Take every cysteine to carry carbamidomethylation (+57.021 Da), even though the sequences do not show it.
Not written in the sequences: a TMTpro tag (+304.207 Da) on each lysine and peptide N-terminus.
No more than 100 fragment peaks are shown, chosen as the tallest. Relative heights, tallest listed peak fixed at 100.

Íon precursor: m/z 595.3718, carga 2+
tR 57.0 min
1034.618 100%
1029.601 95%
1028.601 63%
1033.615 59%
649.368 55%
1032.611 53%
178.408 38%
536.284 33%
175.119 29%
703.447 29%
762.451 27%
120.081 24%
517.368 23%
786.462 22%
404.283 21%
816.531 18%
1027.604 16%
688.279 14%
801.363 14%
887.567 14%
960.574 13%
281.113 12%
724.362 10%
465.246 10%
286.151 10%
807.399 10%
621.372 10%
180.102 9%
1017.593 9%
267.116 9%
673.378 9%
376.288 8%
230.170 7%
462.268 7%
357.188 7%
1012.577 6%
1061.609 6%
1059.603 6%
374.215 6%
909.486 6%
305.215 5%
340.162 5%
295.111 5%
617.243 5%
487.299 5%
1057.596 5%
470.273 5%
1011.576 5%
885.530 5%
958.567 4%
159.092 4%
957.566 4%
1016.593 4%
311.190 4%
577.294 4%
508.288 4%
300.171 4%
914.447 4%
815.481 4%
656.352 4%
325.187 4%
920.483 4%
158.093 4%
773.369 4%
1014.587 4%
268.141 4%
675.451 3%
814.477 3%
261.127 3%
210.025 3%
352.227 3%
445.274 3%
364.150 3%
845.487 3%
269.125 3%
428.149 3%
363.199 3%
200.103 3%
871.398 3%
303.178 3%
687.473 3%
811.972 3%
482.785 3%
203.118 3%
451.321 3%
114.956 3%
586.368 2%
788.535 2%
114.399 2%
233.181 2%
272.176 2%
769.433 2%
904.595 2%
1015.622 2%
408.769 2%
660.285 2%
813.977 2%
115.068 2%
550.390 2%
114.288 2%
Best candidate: VLWLAQR
Estimated probability: 0.99
Mods: only the fixed ones | Elemental formula: C50[13C]7H93N13[15N]2O12 | Theoretical neutral mass: 1188.7304 Da | Error: -1.1 ppm | Bonds covered: 6 of 6 | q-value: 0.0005 | Neutral mass: 1188.729 Da
Fragment matches:
158.093  y(1)-NH3+
159.092  immonium W
175.119  y(1)+
286.151  y(2)-NH3+
303.178  y(2)+
305.215  cleaved tag
357.188  y(3)-NH3+
374.215  y(3)+
376.288  a(1)+
404.283  b(1)+
470.273  y(4)-NH3+
487.299  y(4)+
517.368  b(2)+
586.368  parent-H2O++
656.352  y(5)-NH3+
673.378  y(5)+
675.451  a(3)+
703.447  b(3)+
769.433  y(6)-NH3+
786.462  y(6)+
788.535  a(4)+
816.531  b(4)+
887.567  b(5)+
1015.622  b(6)+

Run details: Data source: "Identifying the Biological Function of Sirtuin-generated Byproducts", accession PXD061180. The sample material stems from Homo sapiens. Conditions of this sample: strain: HCT116; material: cell lysate; extract: soluble fraction after 48-58 °C heat gradient; multiplexed treatments: water control, O-acetyl-ADP-ribose, ADP-ribose, nicotinamide, NAD, AMP (1 mM each). The protease used was trypsin. MS2 spectra: HCD, acquired on Orbitrap Fusion Lumos.